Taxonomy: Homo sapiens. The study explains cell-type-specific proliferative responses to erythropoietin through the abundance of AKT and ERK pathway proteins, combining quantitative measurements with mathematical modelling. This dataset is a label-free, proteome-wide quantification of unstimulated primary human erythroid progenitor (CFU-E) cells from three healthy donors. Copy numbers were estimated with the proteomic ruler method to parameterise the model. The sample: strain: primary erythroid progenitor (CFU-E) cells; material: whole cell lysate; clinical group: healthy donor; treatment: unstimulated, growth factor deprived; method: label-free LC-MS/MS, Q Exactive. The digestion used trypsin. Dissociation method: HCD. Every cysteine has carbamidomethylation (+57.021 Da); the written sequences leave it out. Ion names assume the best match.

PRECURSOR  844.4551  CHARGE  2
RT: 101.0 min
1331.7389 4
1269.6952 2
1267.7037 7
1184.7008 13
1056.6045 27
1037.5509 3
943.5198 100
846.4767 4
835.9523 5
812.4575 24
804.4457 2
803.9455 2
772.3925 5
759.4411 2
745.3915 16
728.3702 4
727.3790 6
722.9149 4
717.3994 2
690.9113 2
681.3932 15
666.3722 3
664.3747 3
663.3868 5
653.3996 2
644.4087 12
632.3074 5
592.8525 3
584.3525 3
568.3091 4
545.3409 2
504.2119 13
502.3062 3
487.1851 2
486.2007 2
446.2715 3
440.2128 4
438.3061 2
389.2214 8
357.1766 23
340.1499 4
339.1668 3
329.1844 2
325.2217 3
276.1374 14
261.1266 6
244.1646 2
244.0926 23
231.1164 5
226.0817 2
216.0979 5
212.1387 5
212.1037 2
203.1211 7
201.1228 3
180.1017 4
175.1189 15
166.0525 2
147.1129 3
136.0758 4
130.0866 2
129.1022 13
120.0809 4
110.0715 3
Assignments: 175.12: y1 | 201.12: int. VT | 216.10: a2 | 226.08: b2-H2O | 244.09: b2 | 261.13: int. LM(ox) | 276.14: int. M(ox)K | 329.18: a3 | 339.17: b3-H2O | 340.15: b3-NH3 | 357.18: b3 | 389.22: int. LM(ox)K | 440.21: b4-CH4SO | 446.27: y4 | 486.20: b4-H2O | 487.19: b4-NH3 | 502.31: int. LM(ox)KL | 504.21: b4 | 545.34: y5 | 568.31: b5-CH4SO | 592.85: y11++ | 632.31: b5 | 644.41: y6 | 666.37: y12++ | 681.39: b6-CH4SO | 690.91: y13-CH4SO++ | 717.40: a6 | 722.91: y13++ | 727.38: b6-H2O | 728.37: b6-NH3 | 745.39: b6 | 759.44: y7 | 812.46: p-CH4SO++ | 943.52: y9 | 1056.60: y10 | 1184.70: y11 | 1331.74: y12
Best hit: NELM(ox)KLPSDVVTAVR
Probability correct: 0.99
Formula: C72H126N20O24S | Theoretical neutral mass: 1686.8975 Da | Precursor error: -1.1 ppm | Protein match: Ornithine aminotransferase, mitochondrial (OAT, P04181) | Location: 358-372 | Protein's organism: Homo sapiens | Order not shown by the fragments: N1-E2, P7-S8, T12-V14